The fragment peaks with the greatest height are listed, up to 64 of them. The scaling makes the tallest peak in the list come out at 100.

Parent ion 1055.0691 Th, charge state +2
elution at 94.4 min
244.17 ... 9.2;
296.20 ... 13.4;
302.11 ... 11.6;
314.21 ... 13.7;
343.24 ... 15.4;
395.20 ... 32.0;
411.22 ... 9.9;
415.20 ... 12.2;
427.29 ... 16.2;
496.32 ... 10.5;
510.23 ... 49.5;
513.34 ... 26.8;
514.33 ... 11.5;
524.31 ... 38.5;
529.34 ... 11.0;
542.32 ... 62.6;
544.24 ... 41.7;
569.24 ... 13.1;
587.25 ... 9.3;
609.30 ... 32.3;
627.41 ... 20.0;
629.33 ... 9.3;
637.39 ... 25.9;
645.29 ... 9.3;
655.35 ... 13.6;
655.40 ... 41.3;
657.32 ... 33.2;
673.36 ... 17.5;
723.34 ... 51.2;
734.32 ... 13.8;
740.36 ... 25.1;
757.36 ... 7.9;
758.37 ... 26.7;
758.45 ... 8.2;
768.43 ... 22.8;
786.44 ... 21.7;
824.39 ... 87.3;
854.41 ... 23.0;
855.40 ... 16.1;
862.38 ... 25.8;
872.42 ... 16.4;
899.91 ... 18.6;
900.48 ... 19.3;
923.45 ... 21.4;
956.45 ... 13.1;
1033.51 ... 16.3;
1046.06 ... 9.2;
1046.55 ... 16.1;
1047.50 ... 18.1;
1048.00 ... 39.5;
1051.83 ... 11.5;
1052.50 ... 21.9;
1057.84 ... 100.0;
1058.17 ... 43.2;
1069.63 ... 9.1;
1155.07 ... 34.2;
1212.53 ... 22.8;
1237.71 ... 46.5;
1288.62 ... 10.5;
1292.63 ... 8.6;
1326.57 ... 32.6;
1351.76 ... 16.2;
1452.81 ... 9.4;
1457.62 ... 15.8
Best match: DWIELTNPATNEVIGLVPK 99%
Modifications: none; Molecular formula: C96H153N23O30; Calculated mass: 2108.1154 Da; Precursor mass error: +3.9 ppm; Share of listed intensity explained: 24%; Cleavages seen: 10 of 18; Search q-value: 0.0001; Precursor neutral mass: 2108.124 Da; Order taken from the database: D1-W2, P8-A9, T10-I14, G15-L16, P18-K19
Marked peaks:
244.17 ... 9.2 y2;
296.20 ... 13.4 ?;
302.11 ... 11.6 b2;
314.21 ... 13.7 ?;
343.24 ... 15.4 y3;
395.20 ... 32.0 ?;
411.22 ... 9.9 ?;
415.20 ... 12.2 b3;
427.29 ... 16.2 ?;
496.32 ... 10.5 y5-NH3;
510.23 ... 49.5 ?;
513.34 ... 26.8 y5;
514.33 ... 11.5 ?;
524.31 ... 38.5 ?;
529.34 ... 11.0 ?;
542.32 ... 62.6 ?;
544.24 ... 41.7 b4;
569.24 ... 13.1 ?;
587.25 ... 9.3 ?;
609.30 ... 32.3 ?;
627.41 ... 20.0 ?;
629.33 ... 9.3 a5;
637.39 ... 25.9 ?;
645.29 ... 9.3 ?;
655.35 ... 13.6 ?;
655.40 ... 41.3 ?;
657.32 ... 33.2 b5;
673.36 ... 17.5 ?;
723.34 ... 51.2 ?;
734.32 ... 13.8 ?;
740.36 ... 25.1 b6-H2O;
757.36 ... 7.9 ?;
758.37 ... 26.7 b6;
758.45 ... 8.2 ?;
768.43 ... 22.8 ?;
786.44 ... 21.7 ?;
824.39 ... 87.3 ?;
854.41 ... 23.0 b7-H2O;
855.40 ... 16.1 ?;
862.38 ... 25.8 ?;
872.42 ... 16.4 b7;
899.91 ... 18.6 ?;
900.48 ... 19.3 ?;
923.45 ... 21.4 ?;
956.45 ... 13.1 ?;
1033.51 ... 16.3 ?;
1046.06 ... 9.2 parent-H2O²⁺;
1046.55 ... 16.1 parent-NH3²⁺;
1047.50 ... 18.1 ?;
1048.00 ... 39.5 ?;
1051.83 ... 11.5 ?;
1052.50 ... 21.9 ?;
1057.84 ... 100.0 ?;
1058.17 ... 43.2 ?;
1069.63 ... 9.1 y10;
1155.07 ... 34.2 ?;
1212.53 ... 22.8 ?;
1237.71 ... 46.5 y12;
1288.62 ... 10.5 ?;
1292.63 ... 8.6 ?;
1326.57 ... 32.6 ?;
1351.76 ... 16.2 y13;
1452.81 ... 9.4 y14;
1457.62 ... 15.8 ?

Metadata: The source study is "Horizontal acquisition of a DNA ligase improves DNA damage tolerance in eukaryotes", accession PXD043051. The sample material stems from Adineta vaga. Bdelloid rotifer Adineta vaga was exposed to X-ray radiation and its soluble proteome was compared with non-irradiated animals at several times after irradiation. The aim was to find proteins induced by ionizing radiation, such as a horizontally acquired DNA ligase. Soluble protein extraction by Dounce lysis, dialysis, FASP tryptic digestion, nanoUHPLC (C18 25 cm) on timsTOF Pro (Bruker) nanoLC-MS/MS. Sample conditions: material: whole animal soluble protein extract. Enzyme: trypsin. Instrument = timsTOF Pro.